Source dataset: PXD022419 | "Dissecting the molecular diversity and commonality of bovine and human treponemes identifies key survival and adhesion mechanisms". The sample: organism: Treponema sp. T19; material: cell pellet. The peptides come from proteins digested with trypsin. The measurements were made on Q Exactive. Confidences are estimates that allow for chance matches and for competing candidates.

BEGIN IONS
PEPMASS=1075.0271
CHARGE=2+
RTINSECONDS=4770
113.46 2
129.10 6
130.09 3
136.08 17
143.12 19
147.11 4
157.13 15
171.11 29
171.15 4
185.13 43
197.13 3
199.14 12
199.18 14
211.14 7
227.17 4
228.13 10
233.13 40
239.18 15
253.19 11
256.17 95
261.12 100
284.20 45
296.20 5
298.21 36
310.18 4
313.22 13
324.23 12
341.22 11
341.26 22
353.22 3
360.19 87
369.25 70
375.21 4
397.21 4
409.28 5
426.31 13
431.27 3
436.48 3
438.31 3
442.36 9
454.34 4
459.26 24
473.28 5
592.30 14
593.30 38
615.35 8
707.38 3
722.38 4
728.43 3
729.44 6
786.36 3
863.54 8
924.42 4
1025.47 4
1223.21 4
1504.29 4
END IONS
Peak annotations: 147.11: y1; 310.18: y2; 397.21: y3; 171.11: b2; 284.20: b3; 129.10: y1-H2O; 130.09: y1-NH3; 722.38: y6-CH4SO; 924.42: y17-H2O^2; 143.12: a2; 136.08: imm. Y
Suggested sequence: GILIGLGTDGYTSDM[Oxidation]LESYK
Conf.: probable
Lower-ranked matches: none in contention
Modifications: oxidation on M15; Formula: C94H149N21O34S; Mass error: +4.6 ppm; Matched intensity: 15%; Bond coverage: 5 of 19; Protein match: Selenium metabolism protein SsnA (HMPREF9195_02063, A0AA87NQC9); Order not shown by the fragments: G1-I2, I4-E17